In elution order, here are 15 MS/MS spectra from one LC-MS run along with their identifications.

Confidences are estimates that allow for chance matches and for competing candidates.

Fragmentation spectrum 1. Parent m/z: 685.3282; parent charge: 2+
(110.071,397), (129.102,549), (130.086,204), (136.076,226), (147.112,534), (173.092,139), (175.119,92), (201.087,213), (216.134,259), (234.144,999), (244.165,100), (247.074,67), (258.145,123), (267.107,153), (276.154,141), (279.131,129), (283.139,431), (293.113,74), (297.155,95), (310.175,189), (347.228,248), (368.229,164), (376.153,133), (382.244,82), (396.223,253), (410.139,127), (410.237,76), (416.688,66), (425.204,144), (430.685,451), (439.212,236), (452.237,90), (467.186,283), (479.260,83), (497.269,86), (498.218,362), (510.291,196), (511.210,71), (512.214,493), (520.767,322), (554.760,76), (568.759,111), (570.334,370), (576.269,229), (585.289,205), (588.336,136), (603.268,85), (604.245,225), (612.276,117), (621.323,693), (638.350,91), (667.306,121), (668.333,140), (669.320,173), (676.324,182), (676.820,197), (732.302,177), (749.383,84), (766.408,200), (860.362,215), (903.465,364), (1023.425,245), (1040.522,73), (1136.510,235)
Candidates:
1. AEEHHQQYLSK	99%
PTMs: none | Calculated monoisotopic mass: 1368.6422 Da | Precursor neutral mass: 1368.642 Da
Interpreted peaks:
- 147.112: y1
- 234.144: y2
- 347.228: y3
- 510.291: y4
- 638.350: y5
- 766.408: y6
- 903.465: y7
- 452.237: y7²⁺
- 1040.522: y8
- 520.767: y8²⁺
- 585.289: y9²⁺
- 201.087: b2
- 467.186: b4
- 604.245: b5
- 732.302: b6
- 860.362: b7
- 430.685: b7²⁺
- 1023.425: b8
- 512.214: b8²⁺
- 1136.510: b9
- 568.759: b9²⁺
- 612.276: b10²⁺
- 129.102: y1-H2O
- 130.086: y1-NH3
- 216.134: y2-H2O
- 621.323: y5-NH3
- 749.383: y6-NH3
- 603.268: b10-H2O²⁺
- 173.092: a2
- 676.324: precursor-H2O²⁺
- 676.820: precursor-NH3²⁺
- 267.107: internal EH
- 110.071: imm H
- 136.076: imm Y

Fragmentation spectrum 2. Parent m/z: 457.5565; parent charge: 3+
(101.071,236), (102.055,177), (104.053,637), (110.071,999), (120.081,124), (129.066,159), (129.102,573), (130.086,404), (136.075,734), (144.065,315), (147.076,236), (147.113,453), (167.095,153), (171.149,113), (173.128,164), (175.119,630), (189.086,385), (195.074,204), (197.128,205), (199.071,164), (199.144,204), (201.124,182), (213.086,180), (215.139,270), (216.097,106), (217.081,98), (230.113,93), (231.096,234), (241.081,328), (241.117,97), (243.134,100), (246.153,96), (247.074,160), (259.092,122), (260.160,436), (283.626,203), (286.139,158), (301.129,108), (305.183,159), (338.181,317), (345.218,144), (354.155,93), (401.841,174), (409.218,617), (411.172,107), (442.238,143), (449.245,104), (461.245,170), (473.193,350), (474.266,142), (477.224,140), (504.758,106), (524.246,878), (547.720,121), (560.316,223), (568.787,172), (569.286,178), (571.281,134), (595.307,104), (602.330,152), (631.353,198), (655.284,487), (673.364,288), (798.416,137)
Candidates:
1. DTQEVNLEHGTK	99%
PTMs: none | Calculated monoisotopic mass: 1369.6474 Da | Precursor neutral mass: 1369.648 Da
Interpreted peaks:
- 147.113: y1
- 305.183: y3
- 442.238: y4
- 571.281: y5
- 798.416: y7
- 449.245: y8²⁺
- 217.081: b2
- 129.102: y1-H2O
- 130.086: y1-NH3
- 504.758: y9-H2O²⁺
- 568.787: y10-H2O²⁺
- 569.286: y10-NH3²⁺
- 199.071: b2-H2O
- 189.086: a2
- 101.071: imm Q
- 102.055: imm E
- 110.071: imm H

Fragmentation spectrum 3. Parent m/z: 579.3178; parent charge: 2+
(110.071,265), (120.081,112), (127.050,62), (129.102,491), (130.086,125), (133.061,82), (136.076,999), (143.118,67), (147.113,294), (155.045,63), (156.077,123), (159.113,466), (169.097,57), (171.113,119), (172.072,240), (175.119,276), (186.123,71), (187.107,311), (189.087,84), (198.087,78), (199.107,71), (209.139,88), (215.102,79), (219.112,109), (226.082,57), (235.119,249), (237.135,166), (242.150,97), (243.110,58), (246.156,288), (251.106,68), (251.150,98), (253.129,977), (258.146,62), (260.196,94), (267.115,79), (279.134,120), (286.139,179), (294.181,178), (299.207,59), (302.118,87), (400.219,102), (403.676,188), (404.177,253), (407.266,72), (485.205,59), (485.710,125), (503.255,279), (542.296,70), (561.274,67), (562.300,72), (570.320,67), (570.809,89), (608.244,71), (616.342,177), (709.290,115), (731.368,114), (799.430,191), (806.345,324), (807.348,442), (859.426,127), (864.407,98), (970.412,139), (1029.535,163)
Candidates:
1. KGIQDIPSGSR	90%
PTMs: none | Calculated monoisotopic mass: 1156.6200 Da | Precursor neutral mass: 1156.621 Da
Interpreted peaks:
- 175.119: y1
- 503.255: y5
- 616.342: y6
- 731.368: y7
- 859.426: y8
- 1029.535: y10
- 186.123: b2
- 299.207: b3
- 542.296: b5
- 169.097: b2-NH3
- 570.320: precursor-H2O²⁺
- 570.809: precursor-NH3²⁺

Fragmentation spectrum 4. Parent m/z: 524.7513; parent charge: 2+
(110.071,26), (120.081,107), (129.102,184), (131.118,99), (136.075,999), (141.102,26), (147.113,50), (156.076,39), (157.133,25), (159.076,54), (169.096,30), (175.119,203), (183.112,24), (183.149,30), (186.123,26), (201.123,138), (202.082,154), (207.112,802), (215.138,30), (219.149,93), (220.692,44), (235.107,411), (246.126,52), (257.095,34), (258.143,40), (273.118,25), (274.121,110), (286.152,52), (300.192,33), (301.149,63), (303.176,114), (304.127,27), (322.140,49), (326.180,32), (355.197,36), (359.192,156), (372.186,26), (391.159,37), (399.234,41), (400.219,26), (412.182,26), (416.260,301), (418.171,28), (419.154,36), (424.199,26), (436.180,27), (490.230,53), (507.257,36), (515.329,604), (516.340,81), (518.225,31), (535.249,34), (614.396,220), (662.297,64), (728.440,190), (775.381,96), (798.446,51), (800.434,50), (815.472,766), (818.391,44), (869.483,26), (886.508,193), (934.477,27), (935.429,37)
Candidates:
1. LC[+57.0215]LTSDPDK	90%
PTMs: carbamidomethylation on C2 | Calculated monoisotopic mass: 1047.4907 Da | Precursor neutral mass: 1047.488 Da
Interpreted peaks:
- 147.113: y1
- 359.192: y3
- 662.297: y6
- 775.381: y7
- 274.121: b2
- 129.102: y1-H2O
- 246.126: a2

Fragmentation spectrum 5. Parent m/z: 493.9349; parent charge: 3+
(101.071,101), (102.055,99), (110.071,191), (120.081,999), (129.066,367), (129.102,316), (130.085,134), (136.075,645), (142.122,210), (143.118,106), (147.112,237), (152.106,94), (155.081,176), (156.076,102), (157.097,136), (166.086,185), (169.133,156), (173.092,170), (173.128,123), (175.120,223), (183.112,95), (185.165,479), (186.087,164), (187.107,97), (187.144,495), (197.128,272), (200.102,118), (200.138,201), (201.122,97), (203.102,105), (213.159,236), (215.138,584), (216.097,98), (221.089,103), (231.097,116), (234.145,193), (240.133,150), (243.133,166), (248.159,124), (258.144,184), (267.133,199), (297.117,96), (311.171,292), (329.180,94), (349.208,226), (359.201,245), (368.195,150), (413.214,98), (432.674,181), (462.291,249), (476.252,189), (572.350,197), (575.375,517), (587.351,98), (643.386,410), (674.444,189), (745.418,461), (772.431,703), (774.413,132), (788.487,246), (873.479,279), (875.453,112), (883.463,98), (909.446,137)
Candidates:
1. VLTTGVNGELHPSR	90%
PTMs: none | Calculated monoisotopic mass: 1478.7841 Da | Precursor neutral mass: 1478.783 Da
Interpreted peaks:
- 175.120: y1
- 359.201: y3
- 909.446: y8
- 213.159: b2
- 185.165: a2
- 102.055: imm E
- 110.071: imm H
Further peaks fit a co-eluting peptide: LTEANALVR, charge 2, m/z 493.79; its peaks: b2 215.138, y5 572.350, y6 643.386, y7 772.431, y8 873.479

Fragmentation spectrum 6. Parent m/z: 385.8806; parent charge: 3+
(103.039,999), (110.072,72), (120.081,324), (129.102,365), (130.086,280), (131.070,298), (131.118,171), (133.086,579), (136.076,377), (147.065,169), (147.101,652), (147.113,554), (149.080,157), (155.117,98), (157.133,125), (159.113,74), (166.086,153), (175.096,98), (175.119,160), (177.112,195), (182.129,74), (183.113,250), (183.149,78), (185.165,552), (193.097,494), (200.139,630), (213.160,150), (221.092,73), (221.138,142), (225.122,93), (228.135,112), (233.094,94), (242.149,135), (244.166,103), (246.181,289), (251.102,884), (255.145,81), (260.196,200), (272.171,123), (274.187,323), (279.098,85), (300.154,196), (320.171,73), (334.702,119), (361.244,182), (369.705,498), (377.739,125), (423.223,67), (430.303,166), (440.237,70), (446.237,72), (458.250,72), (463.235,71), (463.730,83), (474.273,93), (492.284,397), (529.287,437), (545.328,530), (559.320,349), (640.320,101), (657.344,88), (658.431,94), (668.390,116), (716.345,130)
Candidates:
1. VIQVFEHGAR	90%
PTMs: none | Calculated monoisotopic mass: 1154.6196 Da | Precursor neutral mass: 1154.620 Da
Interpreted peaks:
- 175.119: y1
- 440.237: y4
- 716.345: y6
- 213.160: b2
- 463.235: y8-H2O²⁺
- 463.730: y8-NH3²⁺
- 185.165: a2
- 110.072: imm H
- 120.081: imm F

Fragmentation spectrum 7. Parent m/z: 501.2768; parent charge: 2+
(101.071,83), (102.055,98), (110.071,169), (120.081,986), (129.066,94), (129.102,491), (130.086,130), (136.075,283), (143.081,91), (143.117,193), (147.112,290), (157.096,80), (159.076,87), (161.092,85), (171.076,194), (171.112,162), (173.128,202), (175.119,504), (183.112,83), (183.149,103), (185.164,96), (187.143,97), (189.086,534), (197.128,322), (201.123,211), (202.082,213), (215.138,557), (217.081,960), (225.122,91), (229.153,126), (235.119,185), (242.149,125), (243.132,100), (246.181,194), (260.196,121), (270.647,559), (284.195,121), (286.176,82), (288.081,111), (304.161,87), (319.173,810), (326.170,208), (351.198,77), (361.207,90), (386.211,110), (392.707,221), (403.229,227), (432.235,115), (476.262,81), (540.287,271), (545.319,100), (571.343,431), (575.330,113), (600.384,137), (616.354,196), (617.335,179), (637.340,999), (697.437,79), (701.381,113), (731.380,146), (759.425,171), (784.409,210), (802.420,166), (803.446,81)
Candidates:
1. EISTPIDVK	98%
PTMs: none | Calculated monoisotopic mass: 1000.5441 Da | Precursor neutral mass: 1000.539 Da
Interpreted peaks:
- 147.112: y1
- 246.181: y2
- 361.207: y3
- 571.343: y5
- 286.176: y5²⁺
- 759.425: y7
- 243.132: b2
- 129.102: y1-H2O
- 130.086: y1-NH3
- 229.153: y2-NH3
- 225.122: b2-H2O
- 102.055: a1
- 215.138: a2

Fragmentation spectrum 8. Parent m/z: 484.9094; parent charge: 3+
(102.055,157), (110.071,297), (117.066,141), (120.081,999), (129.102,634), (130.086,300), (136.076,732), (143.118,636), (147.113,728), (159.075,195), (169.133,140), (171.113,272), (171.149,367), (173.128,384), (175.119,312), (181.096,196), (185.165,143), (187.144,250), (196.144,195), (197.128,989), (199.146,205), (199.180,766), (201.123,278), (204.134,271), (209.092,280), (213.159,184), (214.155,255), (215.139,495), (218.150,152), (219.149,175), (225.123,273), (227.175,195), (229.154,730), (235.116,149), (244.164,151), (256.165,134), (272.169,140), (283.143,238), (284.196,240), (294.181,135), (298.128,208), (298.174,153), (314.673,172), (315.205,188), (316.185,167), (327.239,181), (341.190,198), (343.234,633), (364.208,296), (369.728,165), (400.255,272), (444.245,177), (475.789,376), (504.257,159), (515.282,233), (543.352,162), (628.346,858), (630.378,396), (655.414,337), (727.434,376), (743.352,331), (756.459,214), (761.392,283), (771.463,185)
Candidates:
1. ELGSGTFGTVYHGK	90%
PTMs: none | Calculated monoisotopic mass: 1451.7045 Da | Precursor neutral mass: 1451.706 Da
Interpreted peaks:
- 147.113: y1
- 204.134: y2
- 341.190: y3
- 504.257: y4
- 761.392: y7
- 129.102: y1-H2O
- 130.086: y1-NH3
- 225.123: b2-H2O
- 102.055: a1
- 215.139: a2
- 110.071: imm H
- 120.081: imm F
- 136.076: imm Y

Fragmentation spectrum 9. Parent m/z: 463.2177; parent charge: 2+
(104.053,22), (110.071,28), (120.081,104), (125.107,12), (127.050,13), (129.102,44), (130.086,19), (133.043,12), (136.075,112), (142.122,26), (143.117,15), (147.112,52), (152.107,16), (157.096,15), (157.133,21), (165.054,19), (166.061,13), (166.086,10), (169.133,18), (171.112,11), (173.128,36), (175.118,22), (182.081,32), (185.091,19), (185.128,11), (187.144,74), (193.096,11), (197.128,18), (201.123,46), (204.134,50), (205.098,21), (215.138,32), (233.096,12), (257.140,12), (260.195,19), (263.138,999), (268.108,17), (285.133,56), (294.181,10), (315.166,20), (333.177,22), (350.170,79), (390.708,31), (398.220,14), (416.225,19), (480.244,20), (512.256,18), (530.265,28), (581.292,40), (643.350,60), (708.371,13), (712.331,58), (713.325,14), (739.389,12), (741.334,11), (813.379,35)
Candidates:
1. C[+57.0215]GPVSMFK	90%
PTMs: carbamidomethylation on C1 | Calculated monoisotopic mass: 924.4197 Da | Protein's organism: Arabidopsis thaliana | Precursor neutral mass: 924.421 Da
Interpreted peaks:
- 147.112: y1
- 294.181: y2
- 512.256: y4
- 708.371: y6
- 129.102: y1-H2O
- 130.086: y1-NH3
- 133.043: a1
- 104.053: imm M
- 120.081: imm F
Further peaks fit a co-eluting peptide: LTMTFEGK, charge 2, m/z 463.74; its peaks: y2 204.134, b2 215.138, y3 333.177, y4 480.244, y5 581.292, y6 712.331, y7 813.379

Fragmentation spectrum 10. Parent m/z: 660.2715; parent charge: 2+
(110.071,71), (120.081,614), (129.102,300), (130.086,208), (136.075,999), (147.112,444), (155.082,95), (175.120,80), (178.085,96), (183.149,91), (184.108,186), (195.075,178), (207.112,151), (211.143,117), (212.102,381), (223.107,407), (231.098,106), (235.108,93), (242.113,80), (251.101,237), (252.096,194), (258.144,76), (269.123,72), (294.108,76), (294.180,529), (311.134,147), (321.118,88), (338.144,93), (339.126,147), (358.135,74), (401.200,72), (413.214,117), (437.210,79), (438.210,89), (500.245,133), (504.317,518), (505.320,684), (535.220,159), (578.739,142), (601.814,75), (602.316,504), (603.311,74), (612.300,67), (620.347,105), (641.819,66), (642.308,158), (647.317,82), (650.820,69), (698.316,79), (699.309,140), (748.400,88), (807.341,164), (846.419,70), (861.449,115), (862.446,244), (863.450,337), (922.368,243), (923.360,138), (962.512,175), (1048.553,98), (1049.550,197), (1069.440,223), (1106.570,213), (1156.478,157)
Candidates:
1. YSFDC[+57.0215]FSHEK	99%
PTMs: carbamidomethylation on C5 | Calculated monoisotopic mass: 1318.5288 Da | Precursor neutral mass: 1318.528 Da
Interpreted peaks:
- 147.112: y1
- 413.214: y3
- 500.245: y4
- 647.317: y5
- 807.341: y6
- 922.368: y7
- 1069.440: y8
- 535.220: y8²⁺
- 1156.478: y9
- 578.739: y9²⁺
- 251.101: b2
- 129.102: y1-H2O
- 130.086: y1-NH3
- 258.144: y2-H2O
- 223.107: a2
- 110.071: imm H
- 120.081: imm F
- 136.075: imm Y

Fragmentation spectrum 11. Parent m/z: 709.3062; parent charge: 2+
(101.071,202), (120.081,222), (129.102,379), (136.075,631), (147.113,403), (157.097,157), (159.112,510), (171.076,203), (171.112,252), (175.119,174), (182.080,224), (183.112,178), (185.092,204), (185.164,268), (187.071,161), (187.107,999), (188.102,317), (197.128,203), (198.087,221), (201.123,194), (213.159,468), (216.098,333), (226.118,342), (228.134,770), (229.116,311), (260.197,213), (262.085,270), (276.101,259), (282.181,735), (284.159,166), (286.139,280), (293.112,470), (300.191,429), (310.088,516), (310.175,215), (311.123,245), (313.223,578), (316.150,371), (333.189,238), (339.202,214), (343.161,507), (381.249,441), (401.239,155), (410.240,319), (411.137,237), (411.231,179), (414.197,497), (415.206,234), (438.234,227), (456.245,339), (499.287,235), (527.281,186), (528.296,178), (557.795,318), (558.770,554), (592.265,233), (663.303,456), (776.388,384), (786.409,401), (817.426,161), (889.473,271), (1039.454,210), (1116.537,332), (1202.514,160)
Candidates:
1. NTYNNFC[+57.0215]EDLK	90%
PTMs: carbamidomethylation on C7 | Calculated monoisotopic mass: 1416.5980 Da | Precursor neutral mass: 1416.598 Da
Interpreted peaks:
- 147.113: y1
- 260.197: y2
- 1039.454: y8
- 1202.514: y9
- 216.098: b2
- 129.102: y1-H2O
- 198.087: b2-H2O
- 188.102: a2
- 120.081: imm F
- 136.075: imm Y

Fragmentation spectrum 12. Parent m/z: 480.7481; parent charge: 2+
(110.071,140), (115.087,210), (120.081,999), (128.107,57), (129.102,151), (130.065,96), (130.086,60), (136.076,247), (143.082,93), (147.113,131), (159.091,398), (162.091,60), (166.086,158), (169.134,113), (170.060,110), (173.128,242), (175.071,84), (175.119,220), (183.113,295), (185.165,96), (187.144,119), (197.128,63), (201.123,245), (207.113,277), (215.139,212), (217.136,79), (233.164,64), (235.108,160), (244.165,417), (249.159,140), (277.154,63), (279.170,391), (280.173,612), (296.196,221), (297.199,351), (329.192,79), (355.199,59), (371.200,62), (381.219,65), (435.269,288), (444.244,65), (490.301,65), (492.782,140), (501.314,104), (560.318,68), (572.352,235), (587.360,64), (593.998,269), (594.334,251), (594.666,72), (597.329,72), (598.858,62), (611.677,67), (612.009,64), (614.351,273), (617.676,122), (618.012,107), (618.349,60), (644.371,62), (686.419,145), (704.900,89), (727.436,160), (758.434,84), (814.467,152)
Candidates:
1. DSWANLVR	90%
PTMs: none | Calculated monoisotopic mass: 959.4825 Da | Precursor neutral mass: 959.482 Da
Interpreted peaks:
- 175.119: y1
- 501.314: y4
- 572.352: y5
- 758.434: y6
- 371.200: y6-NH3²⁺
- 175.071: a2
- 159.091: imm W

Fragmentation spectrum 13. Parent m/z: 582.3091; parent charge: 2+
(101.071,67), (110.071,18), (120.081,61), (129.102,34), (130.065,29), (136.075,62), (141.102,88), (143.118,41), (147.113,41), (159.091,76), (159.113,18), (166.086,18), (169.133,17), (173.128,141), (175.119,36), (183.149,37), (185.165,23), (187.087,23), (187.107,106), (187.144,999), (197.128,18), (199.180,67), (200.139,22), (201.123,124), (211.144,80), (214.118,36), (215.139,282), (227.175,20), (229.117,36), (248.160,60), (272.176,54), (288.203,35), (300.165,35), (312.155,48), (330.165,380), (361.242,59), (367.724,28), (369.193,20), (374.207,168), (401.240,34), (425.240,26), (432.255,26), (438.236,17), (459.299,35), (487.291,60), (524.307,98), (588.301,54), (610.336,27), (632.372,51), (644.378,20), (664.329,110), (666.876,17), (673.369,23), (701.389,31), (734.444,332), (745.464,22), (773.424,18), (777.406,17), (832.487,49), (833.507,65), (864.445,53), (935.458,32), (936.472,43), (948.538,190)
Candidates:
1. IWSIPEGSFK	90%
PTMs: none | Calculated monoisotopic mass: 1162.6023 Da | Precursor neutral mass: 1162.604 Da
Interpreted peaks:
- 147.113: y1
- 438.236: y4
- 664.329: y6
- 777.406: y7
- 864.445: y8
- 300.165: b2
- 129.102: y1-H2O
- 369.193: b3-H2O
- 272.176: a2
- 120.081: imm F
- 159.091: imm W
Further peaks fit a co-eluting peptide: TLDVPIYITK, charge 2, m/z 581.84; its peaks: b2 215.139, y2 248.160, b3 330.165, y3 361.242, y4 524.307, y6 734.444, y7 833.507, y8 948.538

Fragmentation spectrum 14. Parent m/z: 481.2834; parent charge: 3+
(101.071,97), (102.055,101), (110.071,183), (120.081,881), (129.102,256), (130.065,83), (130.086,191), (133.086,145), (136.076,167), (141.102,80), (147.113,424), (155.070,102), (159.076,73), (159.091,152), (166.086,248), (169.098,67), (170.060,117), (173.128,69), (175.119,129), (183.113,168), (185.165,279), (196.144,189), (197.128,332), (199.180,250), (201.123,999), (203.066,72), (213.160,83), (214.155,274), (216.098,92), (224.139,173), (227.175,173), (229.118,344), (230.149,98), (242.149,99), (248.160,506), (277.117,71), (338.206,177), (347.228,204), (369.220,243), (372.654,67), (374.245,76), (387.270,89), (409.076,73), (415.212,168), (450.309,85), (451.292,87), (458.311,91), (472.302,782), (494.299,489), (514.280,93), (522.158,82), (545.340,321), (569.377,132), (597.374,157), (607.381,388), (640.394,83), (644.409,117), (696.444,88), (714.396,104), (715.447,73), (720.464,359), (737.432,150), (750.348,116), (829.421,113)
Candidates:
1. NTLLSTPAVSAVIR	90%
PTMs: none | Calculated monoisotopic mass: 1440.8300 Da | Precursor neutral mass: 1440.828 Da
Interpreted peaks:
- 175.119: y1
- 387.270: y3
- 458.311: y4
- 545.340: y5
- 644.409: y6
- 715.447: y7
- 216.098: b2

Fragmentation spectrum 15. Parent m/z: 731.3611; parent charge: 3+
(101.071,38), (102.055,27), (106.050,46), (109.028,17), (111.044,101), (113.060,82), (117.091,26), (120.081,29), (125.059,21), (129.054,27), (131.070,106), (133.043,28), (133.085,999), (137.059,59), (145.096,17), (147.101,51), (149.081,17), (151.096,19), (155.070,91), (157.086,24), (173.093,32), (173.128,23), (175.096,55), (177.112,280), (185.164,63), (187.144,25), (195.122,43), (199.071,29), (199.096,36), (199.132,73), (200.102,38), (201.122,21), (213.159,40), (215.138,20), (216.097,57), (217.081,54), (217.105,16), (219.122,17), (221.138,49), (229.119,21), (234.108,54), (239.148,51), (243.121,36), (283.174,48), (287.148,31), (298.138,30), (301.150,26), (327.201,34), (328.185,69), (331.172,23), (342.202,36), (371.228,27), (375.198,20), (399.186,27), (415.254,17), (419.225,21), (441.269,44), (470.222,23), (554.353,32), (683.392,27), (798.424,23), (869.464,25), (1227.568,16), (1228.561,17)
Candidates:
1. VLDLLEDAC[+57.0215]ESLLDSITAQS	90%
PTMs: carbamidomethylation on C9 | Calculated monoisotopic mass: 2191.0566 Da | Precursor neutral mass: 2191.061 Da
Interpreted peaks:
- 106.050: y1
- 234.108: y2
- 213.159: b2
- 328.185: b3
- 441.269: b4
- 554.353: b5
- 683.392: b6
- 798.424: b7
- 869.464: b8
- 216.097: y2-H2O
- 217.081: y2-NH3
- 185.164: a2
- 101.071: imm Q
- 102.055: imm E
- 133.043: imm C(cam)

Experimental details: The sample derives from Arabidopsis thaliana. Conditions of this sample: material: anthers; time: flower stage 12-15; genotype: wild type; extract: anti-FLAG immunoprecipitation. Protease used: trypsin. Note that the data were acquired on LTQ with HCD fragmentation.